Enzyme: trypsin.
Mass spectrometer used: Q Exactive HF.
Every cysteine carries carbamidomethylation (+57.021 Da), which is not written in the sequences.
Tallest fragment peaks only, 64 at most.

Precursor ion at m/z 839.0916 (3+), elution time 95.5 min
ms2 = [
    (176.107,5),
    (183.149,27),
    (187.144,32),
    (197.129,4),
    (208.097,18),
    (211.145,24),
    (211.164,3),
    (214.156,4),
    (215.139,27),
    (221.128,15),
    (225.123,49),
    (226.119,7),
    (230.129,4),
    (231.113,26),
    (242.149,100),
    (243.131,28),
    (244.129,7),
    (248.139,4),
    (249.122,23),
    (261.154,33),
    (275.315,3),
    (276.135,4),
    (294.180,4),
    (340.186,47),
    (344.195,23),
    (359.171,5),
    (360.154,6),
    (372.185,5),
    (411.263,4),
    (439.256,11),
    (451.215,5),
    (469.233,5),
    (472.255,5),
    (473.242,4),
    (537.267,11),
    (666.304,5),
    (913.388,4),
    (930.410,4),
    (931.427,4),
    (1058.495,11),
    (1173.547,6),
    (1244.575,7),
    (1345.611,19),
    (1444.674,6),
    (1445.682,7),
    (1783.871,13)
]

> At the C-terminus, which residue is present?
Lysine (K)

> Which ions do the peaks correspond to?
261.15	y2+ +NK
537.27	y4+ +FE
666.30	y5+ +E
930.41	y7+ +TY
1058.50	y8+ +K
1173.55	y9+ +D
1244.58	y10+ +A
1345.61	y11+ +T
1444.67	y12+ +V
1783.87	y15+ +PLE
242.15	b2+ +IQ
244.13	y2-NH3+
913.39	y7-NH3+
225.12	b2-NH3+
372.19	b3-NH3+
472.26	b4-H2O+
473.24	b4-NH3+
214.16	a2+
183.15	internal PL-CO
187.14	internal TI-CO
197.13	internal TI-H2O
211.15	internal PL
215.14	internal TI
221.13	internal FT-CO
231.11	internal FT-H2O
243.13	internal IE
248.14	internal QF-CO
249.12	internal FT
276.14	internal QF
340.19	internal IEP
439.26	internal PLEV
1445.68	y12+ M+1

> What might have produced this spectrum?
IQFTIEPLEVTADKTYEFENK
Probability: 0.99

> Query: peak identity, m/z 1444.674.
The ion y12+ gives the peak at m/z 1444.674; it corresponds to the last 12 residues (VTADKTYEFENK), charge 1+.

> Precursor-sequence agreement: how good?
The theoretical m/z is 839.0916, which gives an error of 0.0 ppm.

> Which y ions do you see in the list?
y2, y4, y5, y7, y8, y9, y10, y11, y12 and y15.